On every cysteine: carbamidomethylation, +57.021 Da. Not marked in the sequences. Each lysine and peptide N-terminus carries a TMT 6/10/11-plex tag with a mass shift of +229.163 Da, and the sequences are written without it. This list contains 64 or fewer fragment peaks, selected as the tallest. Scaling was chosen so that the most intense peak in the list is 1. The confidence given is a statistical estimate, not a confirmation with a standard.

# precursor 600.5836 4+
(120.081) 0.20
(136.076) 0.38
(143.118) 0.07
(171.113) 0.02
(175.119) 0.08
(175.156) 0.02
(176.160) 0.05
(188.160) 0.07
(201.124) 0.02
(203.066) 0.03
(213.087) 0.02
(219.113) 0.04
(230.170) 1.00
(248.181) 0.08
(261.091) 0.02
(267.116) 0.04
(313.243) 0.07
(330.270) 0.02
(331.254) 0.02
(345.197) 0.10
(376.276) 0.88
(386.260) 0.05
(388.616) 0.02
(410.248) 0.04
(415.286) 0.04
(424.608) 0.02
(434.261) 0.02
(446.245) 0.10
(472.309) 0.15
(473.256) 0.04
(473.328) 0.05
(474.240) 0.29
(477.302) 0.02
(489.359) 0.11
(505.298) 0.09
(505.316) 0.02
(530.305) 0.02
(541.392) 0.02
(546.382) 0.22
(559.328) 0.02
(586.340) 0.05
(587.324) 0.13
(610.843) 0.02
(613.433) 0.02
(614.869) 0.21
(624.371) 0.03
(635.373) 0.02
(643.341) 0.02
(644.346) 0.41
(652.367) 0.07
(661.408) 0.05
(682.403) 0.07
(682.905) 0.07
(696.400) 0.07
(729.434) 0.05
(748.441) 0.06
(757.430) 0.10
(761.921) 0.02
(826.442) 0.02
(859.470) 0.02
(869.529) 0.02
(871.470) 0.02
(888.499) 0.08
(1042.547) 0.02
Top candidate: DELGLNKYMESDGIK
Probability correct: 0.99
Chemical formula: C97[13C]12H178N21[15N]3O33S
Share of listed intensity explained: 74%
Cleavages seen: 14 of 14
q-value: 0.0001
Protein match: Carbamoyl-phosphate synthase [ammonia], mitochondrial (Cps1, Q8C196)
Protein's organism: Mus musculus
Measured neutral mass: 2398.305 Da
Order not shown by the fragments: none
Labelled peaks:
376.28 y(1)+
489.36 y(2)+
546.38 y(3)+
661.41 y(4)+
748.44 y(5)+
345.20 b(1)+
474.24 b(2)+
587.32 b(3)+
644.35 b(4)+
757.43 b(5)+
871.47 b(6)+
614.87 b(7)++
696.40 b(8)++
761.92 b(9)++
826.44 b(10)++
859.47 y(6)-H2O+
446.25 a(2)+
559.33 a(3)+
729.43 a(5)+
143.12 internal LG-CO
171.11 internal LG
203.07 internal SD
261.09 internal ME
472.31 internal NK
635.37 internal NKY
652.37 internal KYM
136.08 immonium Y
230.17 whole tag

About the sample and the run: Source species: Mus musculus. Recorded for this sample: material: liver. Proteins were cut into peptides with trypsin. MS/MS acquired on Q Exactive HF.